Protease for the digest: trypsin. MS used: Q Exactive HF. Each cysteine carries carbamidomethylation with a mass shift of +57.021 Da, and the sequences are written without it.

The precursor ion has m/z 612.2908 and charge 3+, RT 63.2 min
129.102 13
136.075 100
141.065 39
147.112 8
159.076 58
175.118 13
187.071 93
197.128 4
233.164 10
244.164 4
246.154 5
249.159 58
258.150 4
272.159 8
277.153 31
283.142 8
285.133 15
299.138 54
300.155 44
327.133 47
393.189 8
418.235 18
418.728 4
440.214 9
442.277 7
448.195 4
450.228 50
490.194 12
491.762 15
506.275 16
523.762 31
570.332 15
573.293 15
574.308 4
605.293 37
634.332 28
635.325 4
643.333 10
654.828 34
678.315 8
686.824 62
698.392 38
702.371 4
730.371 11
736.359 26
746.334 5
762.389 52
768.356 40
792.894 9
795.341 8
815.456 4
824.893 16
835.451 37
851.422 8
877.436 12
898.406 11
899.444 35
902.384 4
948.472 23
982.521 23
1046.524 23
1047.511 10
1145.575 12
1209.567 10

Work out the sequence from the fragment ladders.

Converting the precursor at m/z 612.2908 (3+) to neutral mass gives 1833.851 Da.

y series read C-terminus first; origin at water plus a proton (19.018):
y1 175.118: +156.100 = R
y2 246.154: +71.036 = A
y3 393.189: +147.035 = M(+15.99)
y4 506.275: +113.086 = L/I
y5 634.332: +128.057 = Q
y6 762.389: +128.057 = Q
y7 899.444: +137.055 = H
y8 1046.524: +147.080 = F
MH+ - last y ion: 788.33 = an open gap

With a proton (1.007) as the starting point, the b ladder from the N-terminus reads:
b? 187.071: +186.064 = a gap that could be W, or A + D, or E + G
b? 300.155: +113.084 = L/I

Across the two ladders, b 300.155 to the complement of y 1046.524: 489.19 = an open gap

Combined: <gap 186.064>L<gap 489.19>FHQQLM[Oxidation]AR. These steps give only the mass of each gap. Mass does not tell L from I, so L stands for either.

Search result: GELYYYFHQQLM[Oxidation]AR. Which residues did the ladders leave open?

186.064: GE, 186.064 by calculation
489.19: YYY, 489.190 by calculation
Peptide mass: 1833.851 Da (calculated).

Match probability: 99%
Labelled peaks: 136.075 -> imm(Y), 159.076 -> a2+, 175.118 -> y1+, 187.071 -> b2+, 246.154 -> y2+, 249.159 -> int. LY-CO, 272.159 -> a3+, 277.153 -> int. LY, 285.133 -> int. FH, 299.138 -> int. YY-CO, 300.155 -> b3+, 327.133 -> int. YY, 393.189 -> y3+, 440.214 -> int. LYY, 442.277 -> y4-CH4SO+, 448.195 -> int. YFH, 450.228 -> y7++, 490.194 -> int. YYY, 491.762 -> y8-CH4SO++, 506.275 -> y4+, 523.762 -> y8++, 570.332 -> y5-CH4SO+, 573.293 -> y9-CH4SO++, 605.293 -> y9++, 634.332 -> y5+, 654.828 -> y10-CH4SO++, 678.315 -> y10-NH3++, 686.824 -> y10++, 698.392 -> y6-CH4SO+, 736.359 -> y11-CH4SO++, 762.389 -> y6+, 768.356 -> y11++, 792.894 -> y12-CH4SO++, 824.893 -> y12++, 835.451 -> y7-CH4SO+, 899.444 -> y7+, 982.521 -> y8-CH4SO+, 1046.524 -> y8+, 1145.575 -> y9-CH4SO+, 1209.567 -> y9+